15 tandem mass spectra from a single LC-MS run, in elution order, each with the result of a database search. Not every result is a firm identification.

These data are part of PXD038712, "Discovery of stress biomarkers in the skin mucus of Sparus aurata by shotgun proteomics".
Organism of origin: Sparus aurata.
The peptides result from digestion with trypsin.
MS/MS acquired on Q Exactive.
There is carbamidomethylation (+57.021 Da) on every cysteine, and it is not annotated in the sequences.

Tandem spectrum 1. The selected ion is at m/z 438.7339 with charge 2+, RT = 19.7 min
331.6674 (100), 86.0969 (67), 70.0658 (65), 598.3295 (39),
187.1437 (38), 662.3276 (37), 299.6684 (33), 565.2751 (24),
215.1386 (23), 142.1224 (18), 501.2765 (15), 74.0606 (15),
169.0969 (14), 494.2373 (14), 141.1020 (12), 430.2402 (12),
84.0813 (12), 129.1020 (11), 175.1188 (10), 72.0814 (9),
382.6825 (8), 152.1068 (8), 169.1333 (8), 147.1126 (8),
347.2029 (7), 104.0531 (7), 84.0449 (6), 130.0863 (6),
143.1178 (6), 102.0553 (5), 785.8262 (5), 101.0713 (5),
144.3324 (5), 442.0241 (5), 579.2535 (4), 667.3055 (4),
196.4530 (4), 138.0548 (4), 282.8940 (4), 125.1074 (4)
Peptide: TIPKDM(ox)R, 25%; or none of these, 75%
Neutral mass: 875.453 Da
Peaks accounted for: P immonium = 70.0658; a1 = 74.0606; K-NH3 immonium = 84.0813; L/I immonium = 86.0969; M immonium = 104.0531; y1 = 175.1188; a2 = 187.1437; b2 = 215.1386; y5-CH4SO++ = 299.6684; y5++ = 331.6674; y4-CH4SO = 501.2765; y4 = 565.2751; y5-CH4SO = 598.3295; y5 = 662.3276

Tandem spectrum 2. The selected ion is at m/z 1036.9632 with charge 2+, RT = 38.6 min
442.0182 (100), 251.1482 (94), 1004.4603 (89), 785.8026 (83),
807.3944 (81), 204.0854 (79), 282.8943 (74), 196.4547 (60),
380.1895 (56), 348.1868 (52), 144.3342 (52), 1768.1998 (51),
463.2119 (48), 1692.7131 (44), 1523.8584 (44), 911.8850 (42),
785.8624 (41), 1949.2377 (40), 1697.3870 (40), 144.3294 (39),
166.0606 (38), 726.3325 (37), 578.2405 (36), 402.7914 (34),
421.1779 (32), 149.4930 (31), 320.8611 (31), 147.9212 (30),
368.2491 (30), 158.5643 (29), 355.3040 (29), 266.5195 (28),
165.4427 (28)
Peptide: unknown
Neutral mass: 2071.912 Da

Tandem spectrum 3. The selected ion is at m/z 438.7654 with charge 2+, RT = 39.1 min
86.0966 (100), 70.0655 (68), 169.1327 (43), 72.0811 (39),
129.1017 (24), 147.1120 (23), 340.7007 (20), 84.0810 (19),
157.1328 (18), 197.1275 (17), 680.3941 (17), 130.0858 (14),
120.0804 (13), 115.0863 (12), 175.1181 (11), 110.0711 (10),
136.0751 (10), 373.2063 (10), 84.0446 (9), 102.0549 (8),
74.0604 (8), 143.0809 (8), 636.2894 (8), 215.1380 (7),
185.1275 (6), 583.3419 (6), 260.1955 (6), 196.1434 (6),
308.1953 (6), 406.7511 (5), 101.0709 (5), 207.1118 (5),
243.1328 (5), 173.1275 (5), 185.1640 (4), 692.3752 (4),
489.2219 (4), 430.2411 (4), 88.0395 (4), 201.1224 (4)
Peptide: unidentified
Neutral mass: 875.516 Da

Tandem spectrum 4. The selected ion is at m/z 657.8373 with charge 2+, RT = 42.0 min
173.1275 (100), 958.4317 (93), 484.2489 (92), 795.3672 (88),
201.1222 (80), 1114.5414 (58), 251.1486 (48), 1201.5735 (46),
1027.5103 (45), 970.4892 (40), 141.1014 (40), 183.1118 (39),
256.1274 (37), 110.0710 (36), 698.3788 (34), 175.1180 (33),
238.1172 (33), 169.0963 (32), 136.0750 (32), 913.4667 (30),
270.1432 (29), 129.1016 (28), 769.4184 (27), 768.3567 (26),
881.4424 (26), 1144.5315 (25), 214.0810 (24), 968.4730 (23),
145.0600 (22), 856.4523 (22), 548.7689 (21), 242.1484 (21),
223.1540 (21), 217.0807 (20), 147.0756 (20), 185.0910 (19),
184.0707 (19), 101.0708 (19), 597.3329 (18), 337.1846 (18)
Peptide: RRHLCSASQSI, 50%; or none of these, 50%
Neutral mass: 1313.660 Da
Peaks accounted for: Q immonium = 101.0708; H immonium = 110.0710; y2-H2O = 201.1222; b9++ = 548.7689; b7 = 881.4424; b8 = 968.4730

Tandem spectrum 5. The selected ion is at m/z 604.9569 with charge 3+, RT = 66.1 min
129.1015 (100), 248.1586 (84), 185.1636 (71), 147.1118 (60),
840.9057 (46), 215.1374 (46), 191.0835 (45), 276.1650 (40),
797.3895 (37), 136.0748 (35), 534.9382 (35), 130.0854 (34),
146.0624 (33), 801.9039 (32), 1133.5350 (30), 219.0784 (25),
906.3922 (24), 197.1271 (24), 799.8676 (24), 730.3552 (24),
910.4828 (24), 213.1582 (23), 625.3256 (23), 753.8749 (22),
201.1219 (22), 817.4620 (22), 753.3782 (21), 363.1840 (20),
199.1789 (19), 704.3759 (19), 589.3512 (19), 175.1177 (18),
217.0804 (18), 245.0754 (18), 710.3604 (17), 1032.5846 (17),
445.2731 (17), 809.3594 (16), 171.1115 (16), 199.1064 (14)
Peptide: unknown
Neutral mass: 1811.849 Da

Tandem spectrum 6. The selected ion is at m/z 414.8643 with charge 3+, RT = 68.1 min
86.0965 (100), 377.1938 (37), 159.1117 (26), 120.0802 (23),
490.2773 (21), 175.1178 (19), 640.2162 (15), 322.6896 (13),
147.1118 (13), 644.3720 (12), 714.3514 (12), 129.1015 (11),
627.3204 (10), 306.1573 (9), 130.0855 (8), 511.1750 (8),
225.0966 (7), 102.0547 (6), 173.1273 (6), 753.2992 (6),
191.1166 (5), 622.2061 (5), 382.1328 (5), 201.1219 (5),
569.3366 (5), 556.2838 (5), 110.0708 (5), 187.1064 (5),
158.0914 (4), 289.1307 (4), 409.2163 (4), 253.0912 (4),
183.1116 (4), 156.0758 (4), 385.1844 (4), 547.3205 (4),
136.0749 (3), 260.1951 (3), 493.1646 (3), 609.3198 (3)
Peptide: no reliable match
Neutral mass: 1241.571 Da

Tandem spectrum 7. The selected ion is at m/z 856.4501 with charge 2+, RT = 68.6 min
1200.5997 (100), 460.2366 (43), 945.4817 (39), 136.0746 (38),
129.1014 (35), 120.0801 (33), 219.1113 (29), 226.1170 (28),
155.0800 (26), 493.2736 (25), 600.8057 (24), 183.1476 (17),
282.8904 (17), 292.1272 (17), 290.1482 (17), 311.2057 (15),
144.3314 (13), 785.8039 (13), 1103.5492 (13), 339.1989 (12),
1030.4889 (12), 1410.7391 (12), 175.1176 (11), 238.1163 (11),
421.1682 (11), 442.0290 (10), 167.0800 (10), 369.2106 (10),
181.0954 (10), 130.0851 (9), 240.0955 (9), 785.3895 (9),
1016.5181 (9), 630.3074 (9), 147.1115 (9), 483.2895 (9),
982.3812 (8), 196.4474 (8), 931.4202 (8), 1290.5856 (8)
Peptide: unassigned
Neutral mass: 1710.886 Da

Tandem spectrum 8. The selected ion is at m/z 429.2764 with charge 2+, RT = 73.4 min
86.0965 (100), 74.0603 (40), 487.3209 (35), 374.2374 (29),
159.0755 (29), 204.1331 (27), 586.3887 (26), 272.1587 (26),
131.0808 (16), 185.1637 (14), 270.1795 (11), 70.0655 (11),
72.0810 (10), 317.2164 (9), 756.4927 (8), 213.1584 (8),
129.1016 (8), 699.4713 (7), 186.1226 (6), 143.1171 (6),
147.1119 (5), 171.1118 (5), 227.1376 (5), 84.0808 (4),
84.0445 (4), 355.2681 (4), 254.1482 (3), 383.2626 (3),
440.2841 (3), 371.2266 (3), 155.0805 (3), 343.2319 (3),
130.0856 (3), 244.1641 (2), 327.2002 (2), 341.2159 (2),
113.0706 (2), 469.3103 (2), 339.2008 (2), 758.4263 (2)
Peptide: ATVVLNIK, 80%; or none of these, 20%
Neutral mass: 856.538 Da
Peaks accounted for: V immonium = 72.0810; T immonium = 74.0603; K-NH3 immonium = 84.0808; L/I immonium = 86.0965; y1-H2O = 129.1016; y1-NH3 = 130.0856; y1 = 147.1119; b2-H2O = 155.0805; int. VL-CO = 185.1637; int. VL = 213.1584; y4++ = 244.1641; b3-H2O = 254.1482; b3 = 272.1587; int. VLN = 327.2002; int. LNI = 341.2159; y6++ = 343.2319; b4 = 371.2266; y3 = 374.2374; int. VLNI = 440.2841; y4-H2O = 469.3103; y4 = 487.3209; y5 = 586.3887

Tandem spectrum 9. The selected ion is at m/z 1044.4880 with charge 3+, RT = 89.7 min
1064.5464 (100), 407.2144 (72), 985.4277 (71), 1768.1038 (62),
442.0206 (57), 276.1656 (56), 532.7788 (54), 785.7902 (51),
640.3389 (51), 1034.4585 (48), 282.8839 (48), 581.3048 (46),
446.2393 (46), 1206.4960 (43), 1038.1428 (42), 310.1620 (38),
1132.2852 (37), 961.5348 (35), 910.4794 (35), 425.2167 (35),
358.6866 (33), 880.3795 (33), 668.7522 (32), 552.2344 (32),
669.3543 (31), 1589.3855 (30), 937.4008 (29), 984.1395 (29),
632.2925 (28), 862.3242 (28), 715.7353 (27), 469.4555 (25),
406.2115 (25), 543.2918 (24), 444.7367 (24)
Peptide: none found
Neutral mass: 3130.442 Da

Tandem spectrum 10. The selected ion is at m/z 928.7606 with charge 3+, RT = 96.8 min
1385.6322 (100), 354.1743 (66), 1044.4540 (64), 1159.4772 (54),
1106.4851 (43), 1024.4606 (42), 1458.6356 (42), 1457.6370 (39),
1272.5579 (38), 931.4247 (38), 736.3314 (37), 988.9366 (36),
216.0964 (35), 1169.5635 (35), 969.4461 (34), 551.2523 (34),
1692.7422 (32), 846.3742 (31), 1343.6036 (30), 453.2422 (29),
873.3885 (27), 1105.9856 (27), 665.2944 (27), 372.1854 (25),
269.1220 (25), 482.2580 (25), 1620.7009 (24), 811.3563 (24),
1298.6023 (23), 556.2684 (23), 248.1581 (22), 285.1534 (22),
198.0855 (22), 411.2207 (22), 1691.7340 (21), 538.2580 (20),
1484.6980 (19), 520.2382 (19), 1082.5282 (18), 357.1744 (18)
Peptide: no peptide assigned
Neutral mass: 2783.260 Da

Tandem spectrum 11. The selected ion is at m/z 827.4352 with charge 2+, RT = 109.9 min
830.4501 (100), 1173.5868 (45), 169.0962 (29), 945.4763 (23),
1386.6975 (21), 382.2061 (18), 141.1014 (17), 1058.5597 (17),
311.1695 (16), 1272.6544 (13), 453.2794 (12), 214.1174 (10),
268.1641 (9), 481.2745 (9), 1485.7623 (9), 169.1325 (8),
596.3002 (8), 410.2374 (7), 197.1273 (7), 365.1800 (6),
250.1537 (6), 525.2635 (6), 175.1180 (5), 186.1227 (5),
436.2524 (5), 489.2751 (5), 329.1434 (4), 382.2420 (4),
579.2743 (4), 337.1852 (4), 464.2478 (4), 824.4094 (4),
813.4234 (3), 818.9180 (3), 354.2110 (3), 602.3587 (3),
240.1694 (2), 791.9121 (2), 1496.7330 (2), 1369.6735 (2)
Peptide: unknown
Neutral mass: 1652.856 Da

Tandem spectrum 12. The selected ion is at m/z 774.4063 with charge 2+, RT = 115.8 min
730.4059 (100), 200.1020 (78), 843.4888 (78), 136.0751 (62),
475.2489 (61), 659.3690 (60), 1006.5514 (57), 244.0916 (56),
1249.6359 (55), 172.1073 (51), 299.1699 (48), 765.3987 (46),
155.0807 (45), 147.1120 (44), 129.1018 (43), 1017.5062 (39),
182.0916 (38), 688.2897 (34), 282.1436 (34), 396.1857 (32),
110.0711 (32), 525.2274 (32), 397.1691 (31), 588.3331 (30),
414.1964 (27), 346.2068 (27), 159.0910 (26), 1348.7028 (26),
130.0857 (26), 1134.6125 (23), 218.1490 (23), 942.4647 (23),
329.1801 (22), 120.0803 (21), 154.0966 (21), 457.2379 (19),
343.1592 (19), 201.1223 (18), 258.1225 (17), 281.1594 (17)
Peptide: no peptide assigned
Neutral mass: 1546.798 Da

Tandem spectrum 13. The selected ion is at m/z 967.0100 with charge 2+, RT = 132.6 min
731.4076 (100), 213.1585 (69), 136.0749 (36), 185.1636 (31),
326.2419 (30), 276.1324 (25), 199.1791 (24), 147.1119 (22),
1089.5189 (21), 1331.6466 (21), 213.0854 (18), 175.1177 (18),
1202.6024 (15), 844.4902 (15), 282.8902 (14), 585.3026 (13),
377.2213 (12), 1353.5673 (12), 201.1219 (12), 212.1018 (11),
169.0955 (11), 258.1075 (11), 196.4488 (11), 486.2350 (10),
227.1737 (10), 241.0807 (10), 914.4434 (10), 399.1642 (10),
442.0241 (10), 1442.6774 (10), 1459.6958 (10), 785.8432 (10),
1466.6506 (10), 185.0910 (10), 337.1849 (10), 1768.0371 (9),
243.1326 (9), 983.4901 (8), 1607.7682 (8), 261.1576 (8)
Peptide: unidentified
Neutral mass: 1932.005 Da

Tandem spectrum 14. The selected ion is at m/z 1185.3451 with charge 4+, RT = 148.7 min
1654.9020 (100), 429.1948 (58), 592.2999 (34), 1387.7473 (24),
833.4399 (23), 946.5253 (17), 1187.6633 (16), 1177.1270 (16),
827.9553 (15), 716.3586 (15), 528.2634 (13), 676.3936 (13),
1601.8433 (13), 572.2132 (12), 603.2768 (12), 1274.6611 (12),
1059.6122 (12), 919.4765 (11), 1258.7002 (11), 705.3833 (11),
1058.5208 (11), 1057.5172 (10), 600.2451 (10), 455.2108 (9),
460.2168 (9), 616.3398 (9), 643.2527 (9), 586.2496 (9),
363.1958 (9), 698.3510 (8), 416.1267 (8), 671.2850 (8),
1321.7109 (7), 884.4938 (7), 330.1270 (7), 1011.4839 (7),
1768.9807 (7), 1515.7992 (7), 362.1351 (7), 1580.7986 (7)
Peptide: unknown
Neutral mass: 4737.351 Da

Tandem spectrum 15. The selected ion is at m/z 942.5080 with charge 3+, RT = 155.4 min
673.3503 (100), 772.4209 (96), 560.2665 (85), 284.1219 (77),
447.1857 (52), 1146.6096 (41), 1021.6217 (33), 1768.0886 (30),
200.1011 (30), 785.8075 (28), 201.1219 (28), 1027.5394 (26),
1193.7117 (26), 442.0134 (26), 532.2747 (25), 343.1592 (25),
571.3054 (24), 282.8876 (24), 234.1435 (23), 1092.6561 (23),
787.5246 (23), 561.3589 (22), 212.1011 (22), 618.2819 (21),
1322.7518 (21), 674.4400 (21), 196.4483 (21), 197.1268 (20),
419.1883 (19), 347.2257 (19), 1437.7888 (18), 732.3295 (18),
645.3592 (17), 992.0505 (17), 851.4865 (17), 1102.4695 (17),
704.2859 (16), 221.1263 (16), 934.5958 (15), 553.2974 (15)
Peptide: unidentified
Neutral mass: 2824.502 Da